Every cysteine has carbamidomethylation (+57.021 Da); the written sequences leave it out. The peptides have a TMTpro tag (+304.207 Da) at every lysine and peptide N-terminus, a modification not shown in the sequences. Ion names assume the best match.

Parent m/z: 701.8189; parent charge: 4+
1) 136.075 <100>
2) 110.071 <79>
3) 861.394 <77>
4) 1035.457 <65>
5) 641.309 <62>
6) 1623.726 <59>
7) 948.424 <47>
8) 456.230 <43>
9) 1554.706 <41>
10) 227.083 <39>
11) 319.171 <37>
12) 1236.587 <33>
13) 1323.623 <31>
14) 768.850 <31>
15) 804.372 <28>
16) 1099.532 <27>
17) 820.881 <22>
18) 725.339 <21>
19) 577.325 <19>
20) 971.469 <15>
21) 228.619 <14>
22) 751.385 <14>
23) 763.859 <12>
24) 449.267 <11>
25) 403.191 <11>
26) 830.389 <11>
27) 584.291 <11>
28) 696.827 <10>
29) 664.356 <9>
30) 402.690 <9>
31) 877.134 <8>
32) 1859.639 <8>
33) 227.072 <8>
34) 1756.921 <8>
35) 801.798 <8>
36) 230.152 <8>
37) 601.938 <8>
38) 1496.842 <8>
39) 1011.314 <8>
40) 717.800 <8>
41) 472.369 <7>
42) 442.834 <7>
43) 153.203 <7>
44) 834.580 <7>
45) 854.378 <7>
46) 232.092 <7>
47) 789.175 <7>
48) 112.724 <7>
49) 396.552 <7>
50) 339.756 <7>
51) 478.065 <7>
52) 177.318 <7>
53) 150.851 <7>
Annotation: 110.071 = imm H, 136.075 = imm Y, 228.619 = y4++, 232.092 = int SSG, 319.171 = y3, 402.690 = y7++, 449.267 = b2, 456.230 = y4, 577.325 = b3, 584.291 = y5, 641.309 = y6, 664.356 = b4, 696.827 = b11-H2O++, 725.339 = b12-H2O++, 751.385 = b5, 768.850 = b13-H2O++, 804.372 = y7, 861.394 = y8, 948.424 = y9, 971.469 = b7, 1035.457 = y10, 1099.532 = b8, 1236.587 = b9, 1323.623 = b10, 1554.706 = b13, 1623.726 = b14-H2O
Interpretation: SGQSSYGQHSSGSSQSSGYGQHGSR [0.99]
Mods: only the fixed ones
Elemental formula: C106[13C]7H171N37[15N]2O45
Calculated monoisotopic mass: 2803.2467 Da
Error: -0.1 ppm
Bonds covered: 17 of 24
Source protein: Filaggrin-2 (FLG2, Q5D862)
Neutral mass: 2803.246 Da

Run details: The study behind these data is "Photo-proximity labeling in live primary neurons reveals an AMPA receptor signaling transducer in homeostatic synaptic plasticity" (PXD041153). This one is from Rattus norvegicus. Conditions of this sample: material: primary neurons. Protease used: trypsin. Spectra were acquired on Orbitrap Exploris 480. Peaks come from MaxQuant's processed lists, in which most multiply charged fragments are given as 1+.